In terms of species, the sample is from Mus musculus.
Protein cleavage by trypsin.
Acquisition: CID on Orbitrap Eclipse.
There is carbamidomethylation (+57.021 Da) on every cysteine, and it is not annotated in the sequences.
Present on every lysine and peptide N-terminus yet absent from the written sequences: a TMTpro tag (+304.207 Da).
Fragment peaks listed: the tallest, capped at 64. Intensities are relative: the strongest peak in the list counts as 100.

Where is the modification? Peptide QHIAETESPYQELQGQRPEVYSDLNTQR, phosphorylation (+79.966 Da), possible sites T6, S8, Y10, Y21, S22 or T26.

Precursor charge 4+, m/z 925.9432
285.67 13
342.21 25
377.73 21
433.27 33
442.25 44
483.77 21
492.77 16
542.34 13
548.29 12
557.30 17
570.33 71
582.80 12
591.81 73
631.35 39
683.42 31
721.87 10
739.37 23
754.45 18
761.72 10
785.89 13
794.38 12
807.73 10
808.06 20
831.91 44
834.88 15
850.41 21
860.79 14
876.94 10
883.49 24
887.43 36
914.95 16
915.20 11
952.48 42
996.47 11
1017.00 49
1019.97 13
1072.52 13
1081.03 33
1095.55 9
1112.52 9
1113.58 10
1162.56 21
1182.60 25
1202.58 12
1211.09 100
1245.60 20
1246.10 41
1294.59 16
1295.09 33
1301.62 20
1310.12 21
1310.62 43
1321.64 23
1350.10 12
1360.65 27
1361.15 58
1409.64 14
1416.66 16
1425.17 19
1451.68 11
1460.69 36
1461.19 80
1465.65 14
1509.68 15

The modification sits at S8, so the peptide is QHIAETES(+79.97)PYQELQGQRPEVYSDLNTQR. It is S8, and not T6, that fits b6++ at 492.77, b7++ at 557.30 and b7+ at 1113.58. Modification at S8 explains y20+++ at 807.73, y19++ at 1162.56 and y20++ at 1211.09; modification at Y10 does not. When tested against y14++ at 831.91, y17++ at 1017.00 and y20++ at 1211.09, the placement at S8 holds and the placement at Y21 does not.

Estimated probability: 99%
Ions assigned: b2++ (285.67), b3++ (342.21), b4++ (377.73), b1+ (433.27), b5++ (442.25), b6-H2O++ (483.77), b6++ (492.77), a2+ (542.34), b7-H2O++ (548.29), b7++ (557.30), b2+ (570.33), b8-H3PO4++ (591.81), y5+ (631.35), b3+ (683.42), b10-H3PO4++ (721.87), y12++ (739.37), b4+ (754.45), b11-H3PO4++ (785.89), y20+++ (807.73), y20+++ isotope (808.06), y14++ (831.91), b11++ (834.88), b12-H3PO4++ (850.41), b5+ (883.49), y15-NH3++ (887.43), y16++ (952.48), y8+ (996.47), y17++ (1017.00), b14++ (1019.97), y18-NH3++ (1072.52), y18++ (1081.03), y9+ (1095.55), b16++ (1112.52), b7+ (1113.58), y19++ (1162.56), b8-H3PO4+ (1182.60), y20-NH3++ (1202.58), y20++ (1211.09), y21-H3PO4++ (1245.60), y21-H3PO4++ isotope (1246.10), y21++ (1294.59), b19-NH3++ (1295.09), y22-H3PO4++ (1310.12), y22-H3PO4++ isotope (1310.62), y11+ (1321.64), y22-H2O++ (1350.10), y23-H3PO4++ (1360.65), y23-H3PO4++ isotope (1361.15), y23++ (1409.64), y24-H3PO4++ (1425.17), y24-NH3++ (1465.65), y25++ (1509.68)